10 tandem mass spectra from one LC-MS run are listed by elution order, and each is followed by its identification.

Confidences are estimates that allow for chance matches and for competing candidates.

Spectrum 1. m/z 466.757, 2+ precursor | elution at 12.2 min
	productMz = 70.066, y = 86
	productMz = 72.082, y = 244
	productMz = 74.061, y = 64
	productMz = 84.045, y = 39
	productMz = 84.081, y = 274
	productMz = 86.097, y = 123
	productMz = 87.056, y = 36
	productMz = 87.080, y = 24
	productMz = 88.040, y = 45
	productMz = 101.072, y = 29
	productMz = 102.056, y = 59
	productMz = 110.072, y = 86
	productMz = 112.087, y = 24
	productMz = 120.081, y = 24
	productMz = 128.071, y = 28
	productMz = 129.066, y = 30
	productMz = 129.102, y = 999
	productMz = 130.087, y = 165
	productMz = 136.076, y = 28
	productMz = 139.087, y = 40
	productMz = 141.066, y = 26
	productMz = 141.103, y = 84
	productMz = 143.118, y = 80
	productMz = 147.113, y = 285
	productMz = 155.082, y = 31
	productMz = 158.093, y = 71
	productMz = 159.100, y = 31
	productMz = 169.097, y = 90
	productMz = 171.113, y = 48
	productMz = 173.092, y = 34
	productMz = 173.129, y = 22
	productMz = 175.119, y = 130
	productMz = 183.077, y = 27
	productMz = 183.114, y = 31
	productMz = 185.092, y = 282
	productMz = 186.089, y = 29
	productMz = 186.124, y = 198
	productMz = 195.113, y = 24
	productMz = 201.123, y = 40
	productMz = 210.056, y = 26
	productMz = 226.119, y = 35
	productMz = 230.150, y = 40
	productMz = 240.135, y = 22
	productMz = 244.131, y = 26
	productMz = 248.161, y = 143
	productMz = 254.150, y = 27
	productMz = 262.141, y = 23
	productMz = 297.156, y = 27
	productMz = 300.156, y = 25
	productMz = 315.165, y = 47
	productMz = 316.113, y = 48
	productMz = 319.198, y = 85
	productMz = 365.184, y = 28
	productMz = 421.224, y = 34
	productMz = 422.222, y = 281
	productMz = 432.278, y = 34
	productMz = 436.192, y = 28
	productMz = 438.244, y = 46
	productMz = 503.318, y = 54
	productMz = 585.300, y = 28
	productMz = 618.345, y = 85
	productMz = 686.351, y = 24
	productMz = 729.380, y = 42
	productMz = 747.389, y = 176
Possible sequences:
1. GKEDALATK (firm)
Matched peaks: imm(T) = 74.061, imm(E-H2O) = 84.045, imm(K-NH3) = 84.081, imm(L/I) = 86.097, imm(D) = 88.040, imm(E) = 102.056, y1-H2O+ = 129.102, y1-NH3+ = 130.087, y1+ = 147.113, b2-NH3+ = 169.097, b2+ = 186.124, y2-H2O+ = 230.150, y2+ = 248.161, b3-H2O+ = 297.156, int(DAL) = 300.156, b3+ = 315.165, int(EDA) = 316.113, y3+ = 319.198, y4+ = 432.278, y8++ = 438.244, y5+ = 503.318, y6+ = 618.345, y7-H2O+ = 729.380, y7+ = 747.389

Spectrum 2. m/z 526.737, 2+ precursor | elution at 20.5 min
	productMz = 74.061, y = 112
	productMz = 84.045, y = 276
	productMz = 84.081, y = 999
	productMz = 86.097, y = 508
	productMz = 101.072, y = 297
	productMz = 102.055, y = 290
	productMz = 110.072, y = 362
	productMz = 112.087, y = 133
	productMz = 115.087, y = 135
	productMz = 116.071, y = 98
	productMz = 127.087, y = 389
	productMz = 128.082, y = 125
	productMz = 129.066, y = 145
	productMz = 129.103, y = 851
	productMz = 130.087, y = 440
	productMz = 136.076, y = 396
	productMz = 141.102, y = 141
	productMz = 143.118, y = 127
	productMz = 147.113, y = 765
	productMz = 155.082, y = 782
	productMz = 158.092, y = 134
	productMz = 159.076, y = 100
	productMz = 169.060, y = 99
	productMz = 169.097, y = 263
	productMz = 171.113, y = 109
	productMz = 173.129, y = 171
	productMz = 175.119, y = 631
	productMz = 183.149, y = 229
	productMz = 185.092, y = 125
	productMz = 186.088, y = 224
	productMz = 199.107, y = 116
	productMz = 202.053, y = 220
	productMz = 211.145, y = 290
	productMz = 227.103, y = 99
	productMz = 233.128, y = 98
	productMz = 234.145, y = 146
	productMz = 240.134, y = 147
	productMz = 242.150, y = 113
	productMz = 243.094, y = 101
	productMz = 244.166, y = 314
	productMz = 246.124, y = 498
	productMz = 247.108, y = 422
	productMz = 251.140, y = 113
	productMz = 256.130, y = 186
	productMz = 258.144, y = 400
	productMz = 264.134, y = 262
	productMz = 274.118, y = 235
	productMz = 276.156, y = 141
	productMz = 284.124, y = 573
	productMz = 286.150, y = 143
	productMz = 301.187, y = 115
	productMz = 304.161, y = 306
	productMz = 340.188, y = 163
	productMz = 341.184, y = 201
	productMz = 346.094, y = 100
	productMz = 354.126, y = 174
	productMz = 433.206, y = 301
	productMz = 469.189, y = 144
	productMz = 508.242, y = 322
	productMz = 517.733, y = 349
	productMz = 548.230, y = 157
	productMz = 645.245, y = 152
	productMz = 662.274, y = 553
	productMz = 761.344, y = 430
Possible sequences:
1. QYVNDEER (firm)
Matched peaks: imm(E-H2O) = 84.045, a1+ = 101.072, imm(E) = 102.055, imm(R-NH3) = 112.087, imm(Y) = 136.076, y1-NH3+ = 158.092, y1+ = 175.119, a2+ = 264.134, b2-H2O+ = 274.118, y2-H2O+ = 286.150, y2+ = 304.161, y3+ = 433.206, prec-H2O++ = 517.733, y4+ = 548.230, y5-NH3+ = 645.245, y5+ = 662.274, y6+ = 761.344

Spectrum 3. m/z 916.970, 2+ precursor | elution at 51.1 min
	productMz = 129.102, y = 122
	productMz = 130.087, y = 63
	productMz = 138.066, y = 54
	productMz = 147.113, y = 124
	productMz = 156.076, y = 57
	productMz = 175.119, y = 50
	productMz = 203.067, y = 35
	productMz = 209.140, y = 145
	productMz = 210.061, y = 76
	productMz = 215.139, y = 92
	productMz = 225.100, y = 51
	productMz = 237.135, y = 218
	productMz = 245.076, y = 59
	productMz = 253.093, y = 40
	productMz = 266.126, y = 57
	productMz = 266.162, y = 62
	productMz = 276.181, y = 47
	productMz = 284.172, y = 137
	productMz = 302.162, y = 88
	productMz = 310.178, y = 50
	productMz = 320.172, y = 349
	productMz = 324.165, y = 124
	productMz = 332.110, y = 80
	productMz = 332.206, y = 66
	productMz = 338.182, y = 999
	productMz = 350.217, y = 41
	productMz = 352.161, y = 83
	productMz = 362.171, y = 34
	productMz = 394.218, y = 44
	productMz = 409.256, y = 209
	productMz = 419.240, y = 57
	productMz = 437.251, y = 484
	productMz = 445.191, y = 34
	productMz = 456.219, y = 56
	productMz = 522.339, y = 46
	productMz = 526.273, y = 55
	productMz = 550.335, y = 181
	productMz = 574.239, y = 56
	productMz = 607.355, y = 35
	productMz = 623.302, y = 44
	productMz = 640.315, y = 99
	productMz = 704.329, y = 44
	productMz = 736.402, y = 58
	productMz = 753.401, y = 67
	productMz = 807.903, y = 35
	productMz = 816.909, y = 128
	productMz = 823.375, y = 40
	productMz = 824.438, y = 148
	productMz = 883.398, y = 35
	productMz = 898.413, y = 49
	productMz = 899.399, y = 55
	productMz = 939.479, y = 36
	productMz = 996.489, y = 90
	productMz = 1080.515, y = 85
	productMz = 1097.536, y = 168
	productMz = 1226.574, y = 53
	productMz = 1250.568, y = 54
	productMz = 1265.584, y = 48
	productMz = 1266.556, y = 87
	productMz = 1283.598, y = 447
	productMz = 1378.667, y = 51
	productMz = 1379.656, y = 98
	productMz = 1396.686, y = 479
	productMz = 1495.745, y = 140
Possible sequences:
1. LSHVLGETGDALNNQHK (firm)
Matched peaks: y1-H2O+ = 129.102, y1-NH3+ = 130.087, y1+ = 147.113, int(HV-CO) = 209.140, int(SH) = 225.100, int(HV) = 237.135, int(QH) = 266.126, y2-H2O+ = 266.162, y2+ = 284.172, b3-H2O+ = 320.172, int(SHV) = 324.165, b3+ = 338.182, int(HVL) = 350.217, y3-H2O+ = 394.218, a4+ = 409.256, b4-H2O+ = 419.240, b4+ = 437.251, a5+ = 522.339, y4+ = 526.273, b5+ = 550.335, b6+ = 607.355, y5+ = 640.315, b7+ = 736.402, y6+ = 753.401, y15-H2O++ = 807.903, y15++ = 816.909, y7+ = 824.438, y9+ = 996.489, y10+ = 1097.536, y11+ = 1226.574, y12-H2O+ = 1265.584, y12+ = 1283.598, y13-H2O+ = 1378.667, y13-NH3+ = 1379.656, y13+ = 1396.686, y14+ = 1495.745

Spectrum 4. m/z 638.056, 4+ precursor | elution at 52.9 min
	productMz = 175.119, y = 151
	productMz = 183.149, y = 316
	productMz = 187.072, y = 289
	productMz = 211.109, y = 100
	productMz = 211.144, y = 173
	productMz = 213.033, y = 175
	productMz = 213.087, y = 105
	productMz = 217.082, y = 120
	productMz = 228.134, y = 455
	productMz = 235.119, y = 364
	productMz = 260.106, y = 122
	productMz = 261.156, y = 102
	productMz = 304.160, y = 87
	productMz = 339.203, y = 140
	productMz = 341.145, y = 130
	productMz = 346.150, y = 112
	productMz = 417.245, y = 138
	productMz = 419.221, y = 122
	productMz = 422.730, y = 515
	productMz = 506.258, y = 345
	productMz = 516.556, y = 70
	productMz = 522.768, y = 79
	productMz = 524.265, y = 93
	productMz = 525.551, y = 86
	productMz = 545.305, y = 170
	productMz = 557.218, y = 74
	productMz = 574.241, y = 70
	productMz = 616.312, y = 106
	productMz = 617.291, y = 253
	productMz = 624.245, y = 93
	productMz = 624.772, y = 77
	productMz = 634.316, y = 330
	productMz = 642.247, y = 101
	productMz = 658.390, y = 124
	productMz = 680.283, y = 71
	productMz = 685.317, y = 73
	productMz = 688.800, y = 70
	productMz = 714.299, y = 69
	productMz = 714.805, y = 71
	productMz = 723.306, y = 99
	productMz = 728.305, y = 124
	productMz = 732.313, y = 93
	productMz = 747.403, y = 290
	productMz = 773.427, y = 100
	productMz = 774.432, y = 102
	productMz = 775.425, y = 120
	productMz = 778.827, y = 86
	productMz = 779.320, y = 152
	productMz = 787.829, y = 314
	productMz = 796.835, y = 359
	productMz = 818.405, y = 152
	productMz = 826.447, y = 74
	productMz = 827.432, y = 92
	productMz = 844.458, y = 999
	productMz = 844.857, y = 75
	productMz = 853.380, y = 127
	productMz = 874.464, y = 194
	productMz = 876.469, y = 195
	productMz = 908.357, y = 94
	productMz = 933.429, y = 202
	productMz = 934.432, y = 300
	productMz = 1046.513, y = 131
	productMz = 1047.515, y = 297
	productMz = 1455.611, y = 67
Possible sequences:
1. HPEYDHEKPDQSEIPLQSGTNK (firm)
Matched peaks: int(IP-CO) = 183.149, int(IP) = 211.144, int(PD) = 213.087, int(SE) = 217.082, b2+ = 235.119, y2+ = 261.156, int(PLQ) = 339.203, int(PDQ) = 341.145, b8+++ = 346.150, y4+ = 419.221, y8++ = 422.730, y5+ = 506.258, int(PDQSE) = 557.218, y6-H2O+ = 616.312, y6-NH3+ = 617.291, b5-H2O+ = 624.245, b10++ = 624.772, y6+ = 634.316, b5+ = 642.247, b11-NH3++ = 680.283, b11++ = 688.800, b12-H2O++ = 723.306, b12++ = 732.313, y7+ = 747.403, b6+ = 779.320, b13-H2O++ = 787.829, b13++ = 796.835, y8-H2O+ = 826.447, y8-NH3+ = 827.432, y8+ = 844.458, b14-NH3++ = 844.857, b14++ = 853.380, b7+ = 908.357

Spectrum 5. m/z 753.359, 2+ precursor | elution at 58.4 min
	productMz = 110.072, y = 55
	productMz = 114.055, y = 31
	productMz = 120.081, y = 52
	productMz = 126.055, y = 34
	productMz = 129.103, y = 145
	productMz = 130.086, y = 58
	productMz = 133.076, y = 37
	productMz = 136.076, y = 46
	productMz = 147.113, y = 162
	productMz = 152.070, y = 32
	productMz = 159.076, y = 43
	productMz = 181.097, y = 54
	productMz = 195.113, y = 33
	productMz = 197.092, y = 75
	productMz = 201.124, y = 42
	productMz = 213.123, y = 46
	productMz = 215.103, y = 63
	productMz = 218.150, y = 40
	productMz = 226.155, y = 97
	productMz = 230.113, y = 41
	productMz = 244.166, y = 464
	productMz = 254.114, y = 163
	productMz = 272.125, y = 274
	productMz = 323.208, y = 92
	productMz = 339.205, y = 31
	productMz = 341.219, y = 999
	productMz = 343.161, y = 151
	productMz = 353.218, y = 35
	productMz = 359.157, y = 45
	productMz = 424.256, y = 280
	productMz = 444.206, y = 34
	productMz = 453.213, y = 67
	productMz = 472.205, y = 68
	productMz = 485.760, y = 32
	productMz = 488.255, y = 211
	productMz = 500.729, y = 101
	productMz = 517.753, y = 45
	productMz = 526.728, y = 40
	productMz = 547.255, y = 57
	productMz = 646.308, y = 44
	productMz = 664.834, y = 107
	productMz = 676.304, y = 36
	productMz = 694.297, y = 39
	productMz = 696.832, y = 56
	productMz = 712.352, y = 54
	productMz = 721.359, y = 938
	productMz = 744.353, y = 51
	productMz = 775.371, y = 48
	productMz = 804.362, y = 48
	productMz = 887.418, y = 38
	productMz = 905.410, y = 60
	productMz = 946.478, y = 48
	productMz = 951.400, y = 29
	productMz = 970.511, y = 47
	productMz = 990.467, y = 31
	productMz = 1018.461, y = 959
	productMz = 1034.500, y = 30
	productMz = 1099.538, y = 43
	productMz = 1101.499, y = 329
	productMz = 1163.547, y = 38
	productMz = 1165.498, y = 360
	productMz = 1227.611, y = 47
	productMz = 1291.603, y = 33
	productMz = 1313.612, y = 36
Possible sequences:
1. (ac)-ATGAEFRQDM(ox)PPK (firm)
Matched peaks: b1+ = 114.055, imm(F) = 120.081, y1-H2O+ = 129.103, y1-NH3+ = 130.086, y1+ = 147.113, int(TG) = 159.076, int(PP) = 195.113, b2-H2O+ = 197.092, b2+ = 215.103, y2-H2O+ = 226.155, int(TGA) = 230.113, y2+ = 244.166, b3-H2O+ = 254.114, b3+ = 272.125, y3-H2O+ = 323.208, y3+ = 341.219, b4+ = 343.161, int(TGAE) = 359.157, y4-CH4SO+ = 424.256, b5+ = 472.205, y8-CH4SO++ = 485.760, y4+ = 488.255, b9-H2O++ = 500.729, y8++ = 517.753, y11++ = 646.308, y12-CH4SO++ = 664.834, y12++ = 696.832, prec-CH4SO++ = 721.359, prec-H2O++ = 744.353, b7+ = 775.371, y8-CH4SO+ = 970.511, a9+ = 990.467, b9+ = 1018.461, y8+ = 1034.500, b10-CH4SO+ = 1101.499, y9+ = 1163.547, b10+ = 1165.498, y11-CH4SO+ = 1227.611, y11+ = 1291.603

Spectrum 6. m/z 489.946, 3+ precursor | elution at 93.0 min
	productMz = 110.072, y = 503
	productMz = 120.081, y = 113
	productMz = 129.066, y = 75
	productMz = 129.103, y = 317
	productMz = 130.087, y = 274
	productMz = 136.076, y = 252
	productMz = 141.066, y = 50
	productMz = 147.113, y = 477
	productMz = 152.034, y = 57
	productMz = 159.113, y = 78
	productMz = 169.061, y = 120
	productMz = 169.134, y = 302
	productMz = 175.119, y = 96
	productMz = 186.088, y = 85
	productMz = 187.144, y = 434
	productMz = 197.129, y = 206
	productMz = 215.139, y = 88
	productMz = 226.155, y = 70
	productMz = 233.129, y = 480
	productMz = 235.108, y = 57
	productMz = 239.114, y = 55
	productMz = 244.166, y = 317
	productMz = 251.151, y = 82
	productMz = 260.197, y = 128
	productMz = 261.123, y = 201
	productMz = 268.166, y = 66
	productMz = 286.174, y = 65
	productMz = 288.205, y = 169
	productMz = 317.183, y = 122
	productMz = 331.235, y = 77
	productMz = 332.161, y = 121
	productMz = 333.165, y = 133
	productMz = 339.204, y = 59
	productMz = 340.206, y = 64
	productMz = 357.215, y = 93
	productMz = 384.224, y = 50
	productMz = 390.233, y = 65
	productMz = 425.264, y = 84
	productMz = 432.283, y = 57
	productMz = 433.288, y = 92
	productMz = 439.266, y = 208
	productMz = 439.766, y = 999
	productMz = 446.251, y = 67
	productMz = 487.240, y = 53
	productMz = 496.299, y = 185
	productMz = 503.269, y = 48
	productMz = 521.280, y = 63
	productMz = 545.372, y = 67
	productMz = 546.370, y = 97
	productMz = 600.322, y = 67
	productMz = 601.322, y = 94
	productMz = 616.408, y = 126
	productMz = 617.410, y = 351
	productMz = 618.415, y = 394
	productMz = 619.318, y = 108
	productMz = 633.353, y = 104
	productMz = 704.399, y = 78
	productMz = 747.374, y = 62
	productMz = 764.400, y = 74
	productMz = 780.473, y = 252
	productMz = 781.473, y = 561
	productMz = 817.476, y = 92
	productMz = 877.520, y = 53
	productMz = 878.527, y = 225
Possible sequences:
1. ADLHTILAHAHLR (good)
Matched peaks: imm(H) = 110.072, b2-H2O+ = 169.061, y1+ = 175.119, y2+ = 288.205, y5++ = 317.183, y3+ = 425.264, y4+ = 496.299, y5+ = 633.353, y6+ = 704.399, y7+ = 817.476

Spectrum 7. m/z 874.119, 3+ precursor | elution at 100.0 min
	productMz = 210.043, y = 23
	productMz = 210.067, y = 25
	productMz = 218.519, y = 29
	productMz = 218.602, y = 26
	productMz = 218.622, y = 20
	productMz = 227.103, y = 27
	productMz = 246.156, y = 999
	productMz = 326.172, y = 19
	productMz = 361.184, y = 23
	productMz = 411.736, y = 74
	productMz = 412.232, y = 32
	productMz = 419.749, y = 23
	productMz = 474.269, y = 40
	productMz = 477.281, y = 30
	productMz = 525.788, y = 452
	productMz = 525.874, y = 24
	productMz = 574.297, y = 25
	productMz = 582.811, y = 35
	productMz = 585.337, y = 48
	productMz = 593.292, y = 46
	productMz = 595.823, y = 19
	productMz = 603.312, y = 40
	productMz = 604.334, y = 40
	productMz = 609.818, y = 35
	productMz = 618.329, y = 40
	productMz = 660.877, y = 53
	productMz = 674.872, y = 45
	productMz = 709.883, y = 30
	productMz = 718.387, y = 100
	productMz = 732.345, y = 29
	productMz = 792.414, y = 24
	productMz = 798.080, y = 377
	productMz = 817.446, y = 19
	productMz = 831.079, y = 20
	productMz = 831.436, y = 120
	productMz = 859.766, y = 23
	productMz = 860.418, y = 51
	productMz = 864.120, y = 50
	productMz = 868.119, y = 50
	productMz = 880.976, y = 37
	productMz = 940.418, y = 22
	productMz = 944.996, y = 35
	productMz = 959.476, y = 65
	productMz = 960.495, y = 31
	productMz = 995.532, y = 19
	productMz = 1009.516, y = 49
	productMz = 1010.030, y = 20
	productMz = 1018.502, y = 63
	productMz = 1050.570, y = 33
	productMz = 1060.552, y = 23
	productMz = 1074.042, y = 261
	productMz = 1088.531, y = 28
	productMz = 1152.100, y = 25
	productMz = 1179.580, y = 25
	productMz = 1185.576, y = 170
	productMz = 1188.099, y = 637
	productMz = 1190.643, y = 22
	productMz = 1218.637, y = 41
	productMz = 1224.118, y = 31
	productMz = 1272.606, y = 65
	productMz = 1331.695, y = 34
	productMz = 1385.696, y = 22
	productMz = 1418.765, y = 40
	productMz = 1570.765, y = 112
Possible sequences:
1. LDSLRPRPDNALSPEVQEEIDAR (firm)
Matched peaks: int(PE) = 227.103, y2+ = 246.156, int(PEV) = 326.172, y3+ = 361.184, b7++ = 419.749, y4+ = 474.269, b9++ = 525.788, b10-NH3++ = 574.297, b10++ = 582.811, b5+ = 585.337, y10++ = 593.292, y5+ = 603.312, b11-NH3++ = 609.818, b11++ = 618.329, b12++ = 674.872, b13-NH3++ = 709.883, b13++ = 718.387, y6+ = 732.345, y21+++ = 798.080, b15++ = 831.436, y7+ = 860.418, prec-H2O+++ = 868.119, b16++ = 880.976, b17++ = 944.996, y8+ = 959.476, b18++ = 1009.516, y18++ = 1018.502, b9+ = 1050.570, b19++ = 1074.042, y9+ = 1088.531, b21-NH3++ = 1179.580, y10+ = 1185.576, b21++ = 1188.099, b11-NH3+ = 1218.637, y11+ = 1272.606, b12-NH3+ = 1331.695, y12+ = 1385.696, y14+ = 1570.765

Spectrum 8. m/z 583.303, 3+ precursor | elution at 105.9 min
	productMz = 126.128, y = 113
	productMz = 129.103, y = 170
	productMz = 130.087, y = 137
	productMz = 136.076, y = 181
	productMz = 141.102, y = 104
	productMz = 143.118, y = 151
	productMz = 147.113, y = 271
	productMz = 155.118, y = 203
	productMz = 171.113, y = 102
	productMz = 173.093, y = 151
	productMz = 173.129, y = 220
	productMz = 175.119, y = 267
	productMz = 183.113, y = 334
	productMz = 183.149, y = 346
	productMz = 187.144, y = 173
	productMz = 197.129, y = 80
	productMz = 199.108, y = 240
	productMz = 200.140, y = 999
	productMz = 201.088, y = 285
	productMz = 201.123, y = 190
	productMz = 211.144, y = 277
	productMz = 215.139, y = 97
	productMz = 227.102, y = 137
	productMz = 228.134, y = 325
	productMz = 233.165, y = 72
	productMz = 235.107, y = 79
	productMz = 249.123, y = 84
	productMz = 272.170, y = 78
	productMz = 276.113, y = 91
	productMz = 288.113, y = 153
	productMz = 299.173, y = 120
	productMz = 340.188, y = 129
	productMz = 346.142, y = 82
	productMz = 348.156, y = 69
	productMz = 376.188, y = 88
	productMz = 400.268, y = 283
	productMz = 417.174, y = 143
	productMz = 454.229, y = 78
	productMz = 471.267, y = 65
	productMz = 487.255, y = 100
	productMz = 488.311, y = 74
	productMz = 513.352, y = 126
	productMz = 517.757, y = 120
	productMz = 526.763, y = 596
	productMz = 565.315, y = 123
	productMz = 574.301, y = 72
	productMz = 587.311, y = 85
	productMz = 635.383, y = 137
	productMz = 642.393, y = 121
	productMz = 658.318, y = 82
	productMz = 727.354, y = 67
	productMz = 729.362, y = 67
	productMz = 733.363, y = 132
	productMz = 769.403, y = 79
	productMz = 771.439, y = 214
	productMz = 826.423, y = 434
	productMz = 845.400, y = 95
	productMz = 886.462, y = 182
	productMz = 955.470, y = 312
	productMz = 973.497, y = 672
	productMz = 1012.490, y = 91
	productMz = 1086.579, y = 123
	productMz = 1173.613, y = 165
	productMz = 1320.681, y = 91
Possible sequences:
1. NLAEFSISDEELPRK (firm)
Matched peaks: y1-H2O+ = 129.103, y1-NH3+ = 130.087, y1+ = 147.113, a2+ = 200.140, b2+ = 228.134, b3+ = 299.173, int(ELP) = 340.188, int(AEF) = 348.156, y3+ = 400.268, y8++ = 487.255, y4+ = 513.352, y10++ = 587.311, y5+ = 642.393, y6+ = 771.439, b8-NH3+ = 845.400, y7+ = 886.462, y8+ = 973.497, y9+ = 1086.579, y10+ = 1173.613, y11+ = 1320.681

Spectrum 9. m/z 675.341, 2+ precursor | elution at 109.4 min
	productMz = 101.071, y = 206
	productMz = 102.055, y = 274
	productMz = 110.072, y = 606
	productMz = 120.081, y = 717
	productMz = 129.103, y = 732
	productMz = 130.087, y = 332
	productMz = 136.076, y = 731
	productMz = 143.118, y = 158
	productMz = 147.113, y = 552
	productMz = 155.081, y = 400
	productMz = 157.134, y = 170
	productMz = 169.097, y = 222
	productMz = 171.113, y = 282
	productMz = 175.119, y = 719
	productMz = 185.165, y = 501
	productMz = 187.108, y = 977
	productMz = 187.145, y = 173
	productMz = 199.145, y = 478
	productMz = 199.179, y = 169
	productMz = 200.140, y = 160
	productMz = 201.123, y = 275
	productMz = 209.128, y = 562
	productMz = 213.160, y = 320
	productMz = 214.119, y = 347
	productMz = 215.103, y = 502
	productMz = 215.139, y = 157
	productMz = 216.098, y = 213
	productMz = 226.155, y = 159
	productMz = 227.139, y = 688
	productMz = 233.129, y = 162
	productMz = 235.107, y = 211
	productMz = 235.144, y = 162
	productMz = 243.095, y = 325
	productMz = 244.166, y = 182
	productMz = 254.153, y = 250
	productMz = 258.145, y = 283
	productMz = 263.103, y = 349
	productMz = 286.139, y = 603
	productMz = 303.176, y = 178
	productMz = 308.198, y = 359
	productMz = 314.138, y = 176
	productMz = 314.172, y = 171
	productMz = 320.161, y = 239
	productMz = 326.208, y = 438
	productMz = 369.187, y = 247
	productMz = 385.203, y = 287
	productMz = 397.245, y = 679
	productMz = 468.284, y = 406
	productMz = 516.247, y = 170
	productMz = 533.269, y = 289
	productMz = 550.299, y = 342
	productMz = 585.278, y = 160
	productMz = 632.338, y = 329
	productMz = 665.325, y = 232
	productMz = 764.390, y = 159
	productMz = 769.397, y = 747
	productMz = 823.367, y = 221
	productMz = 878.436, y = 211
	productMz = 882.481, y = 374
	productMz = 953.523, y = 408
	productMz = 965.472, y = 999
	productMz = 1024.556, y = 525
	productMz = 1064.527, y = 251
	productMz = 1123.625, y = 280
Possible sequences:
1. GDLVSNVDFVER (firm)
Matched peaks: imm(E) = 102.055, imm(F) = 120.081, y1+ = 175.119, a3+ = 258.145, b3+ = 286.139, b4+ = 385.203, y4-NH3+ = 533.269, y4+ = 550.299, y5+ = 665.325, y6+ = 764.390, y7+ = 878.436, y8+ = 965.472, y9+ = 1064.527

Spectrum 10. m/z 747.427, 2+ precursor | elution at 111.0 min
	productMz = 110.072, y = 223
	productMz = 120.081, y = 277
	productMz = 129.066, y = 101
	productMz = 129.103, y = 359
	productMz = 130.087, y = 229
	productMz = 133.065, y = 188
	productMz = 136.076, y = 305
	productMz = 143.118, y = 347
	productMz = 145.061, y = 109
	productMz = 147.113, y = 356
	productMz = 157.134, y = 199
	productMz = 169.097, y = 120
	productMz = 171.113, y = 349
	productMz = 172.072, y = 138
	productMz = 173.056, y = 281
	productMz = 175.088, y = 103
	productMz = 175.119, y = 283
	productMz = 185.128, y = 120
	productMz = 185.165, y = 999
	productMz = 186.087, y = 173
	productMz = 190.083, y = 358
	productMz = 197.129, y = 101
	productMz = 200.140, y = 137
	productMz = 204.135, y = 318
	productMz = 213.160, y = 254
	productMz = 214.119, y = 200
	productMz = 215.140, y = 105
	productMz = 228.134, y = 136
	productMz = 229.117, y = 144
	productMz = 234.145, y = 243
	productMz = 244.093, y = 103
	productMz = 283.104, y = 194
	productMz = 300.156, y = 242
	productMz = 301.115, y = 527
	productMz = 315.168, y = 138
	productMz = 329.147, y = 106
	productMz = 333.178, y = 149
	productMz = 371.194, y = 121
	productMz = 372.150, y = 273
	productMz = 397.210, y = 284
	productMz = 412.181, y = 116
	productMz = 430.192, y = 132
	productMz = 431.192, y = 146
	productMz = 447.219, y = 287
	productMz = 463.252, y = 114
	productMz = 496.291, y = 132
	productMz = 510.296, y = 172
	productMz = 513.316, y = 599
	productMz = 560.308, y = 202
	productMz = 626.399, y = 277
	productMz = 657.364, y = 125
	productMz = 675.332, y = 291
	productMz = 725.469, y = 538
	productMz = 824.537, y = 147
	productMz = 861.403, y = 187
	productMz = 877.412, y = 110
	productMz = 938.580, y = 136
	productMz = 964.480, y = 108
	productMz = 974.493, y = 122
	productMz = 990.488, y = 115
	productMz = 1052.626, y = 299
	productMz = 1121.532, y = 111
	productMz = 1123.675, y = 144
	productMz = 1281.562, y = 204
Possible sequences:
1. AVEAANNVVLPQLR (firm)
Matched peaks: a2+ = 143.118, b2+ = 171.113, y1+ = 175.119, b3+ = 300.156, b4+ = 371.194, y4-NH3+ = 496.291, y4+ = 513.316, y5+ = 626.399, y6+ = 725.469, y7+ = 824.537, y8+ = 938.580, y9+ = 1052.626
Likely co-fragmented peptide: DGQAM(ox)LWDLNEGK (2+), giving y1+ = 147.113, b2+ = 173.056, y2+ = 204.135, b3+ = 301.115, y3+ = 333.178, b4+ = 372.150, y4+ = 447.219, y5+ = 560.308, y6+ = 675.332, y8+ = 974.493, y9+ = 1121.532

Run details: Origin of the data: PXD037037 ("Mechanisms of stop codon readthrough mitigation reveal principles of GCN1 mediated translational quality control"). Organisms in this study: Caenorhabditis elegans and Homo sapiens. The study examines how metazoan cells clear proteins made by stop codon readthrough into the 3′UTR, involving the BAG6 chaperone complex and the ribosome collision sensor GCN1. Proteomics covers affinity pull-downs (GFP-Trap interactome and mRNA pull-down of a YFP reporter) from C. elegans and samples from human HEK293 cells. The peptides result from digestion with trypsin. Recorded with HCD fragmentation (instrument: Q Exactive HF).